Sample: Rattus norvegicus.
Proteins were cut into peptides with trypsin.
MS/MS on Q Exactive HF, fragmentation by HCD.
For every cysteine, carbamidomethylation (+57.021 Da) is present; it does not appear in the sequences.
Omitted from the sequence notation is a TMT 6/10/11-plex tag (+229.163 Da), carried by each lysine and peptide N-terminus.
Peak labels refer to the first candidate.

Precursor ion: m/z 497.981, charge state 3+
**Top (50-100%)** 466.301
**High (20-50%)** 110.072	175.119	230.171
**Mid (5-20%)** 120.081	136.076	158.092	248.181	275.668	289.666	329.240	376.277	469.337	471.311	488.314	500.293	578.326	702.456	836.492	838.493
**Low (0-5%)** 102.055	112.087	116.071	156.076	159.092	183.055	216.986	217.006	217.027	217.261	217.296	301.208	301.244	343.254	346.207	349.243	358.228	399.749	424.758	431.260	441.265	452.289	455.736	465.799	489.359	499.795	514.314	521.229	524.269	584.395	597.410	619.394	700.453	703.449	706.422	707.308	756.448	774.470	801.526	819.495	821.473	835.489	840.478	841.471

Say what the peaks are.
{"175.119": "y1", "488.314": "y4", "301.208": "y5++", "702.456": "y6", "801.526": "y7", "441.265": "b3", "578.326": "b4", "289.666": "b4++", "346.207": "b5++", "158.092": "y1-NH3", "110.072": "imm. H", "112.087": "imm. R-NH3", "230.171": "whole tag"}

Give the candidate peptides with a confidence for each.
PGGHLVTLVTLR (very strong)

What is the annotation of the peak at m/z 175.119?
m/z 175.119: y1, the last residue (R), charge 1+.

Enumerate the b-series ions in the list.
b3, b4 and b5.

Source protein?
Similar to indolethylamine N-methyltransferase, isoform CRA_a (Inmt, A6K0X3), residues 190 to 201.

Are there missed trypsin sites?
There are none.